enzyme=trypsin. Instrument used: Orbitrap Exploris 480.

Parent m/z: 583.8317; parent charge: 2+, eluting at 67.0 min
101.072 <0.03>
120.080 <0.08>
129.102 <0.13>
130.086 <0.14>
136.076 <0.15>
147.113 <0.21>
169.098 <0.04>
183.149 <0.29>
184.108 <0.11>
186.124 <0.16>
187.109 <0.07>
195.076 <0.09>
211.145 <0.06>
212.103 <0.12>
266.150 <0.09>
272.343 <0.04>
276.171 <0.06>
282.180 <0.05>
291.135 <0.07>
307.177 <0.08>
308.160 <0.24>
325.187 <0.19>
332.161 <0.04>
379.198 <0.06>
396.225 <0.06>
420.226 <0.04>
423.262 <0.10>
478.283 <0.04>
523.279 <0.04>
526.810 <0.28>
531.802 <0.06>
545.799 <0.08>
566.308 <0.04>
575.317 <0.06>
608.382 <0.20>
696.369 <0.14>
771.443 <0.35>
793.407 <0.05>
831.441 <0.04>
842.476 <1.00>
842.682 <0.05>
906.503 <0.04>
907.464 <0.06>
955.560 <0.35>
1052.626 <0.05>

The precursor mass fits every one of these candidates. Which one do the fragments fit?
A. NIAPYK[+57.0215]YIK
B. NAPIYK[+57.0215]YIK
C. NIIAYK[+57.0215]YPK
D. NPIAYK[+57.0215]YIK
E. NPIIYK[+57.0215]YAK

Option D: NPIAYK[+57.0215]YIK. Matched b and y ions by option: 8 for A, 8 for B, 4 for C, 13 for D and 8 for E.

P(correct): 90%
Explained peaks: 842.476 is y6; 955.560 is y7; 771.443 is y5; 183.149 is internal PI-28; 526.810 is y8(2+); 308.160 is b3-17; 147.113 is y1; 608.382 is y4; 325.187 is b3; 136.076 is immonium Y; 130.086 is y1-17; 129.102 is y1-18; 212.103 is b2; 184.108 is a2; 423.262 is y3; 195.076 is b2-17; 307.177 is b3-18; 396.225 is b4; 907.464 is b7; 211.145 is internal PI; 379.198 is b4-17; 575.317 is precursor-17(2+); 1052.626 is y8; 282.180 is internal PIA; 478.283 is y7(2+); 420.226 is internal AYK[+57.0215]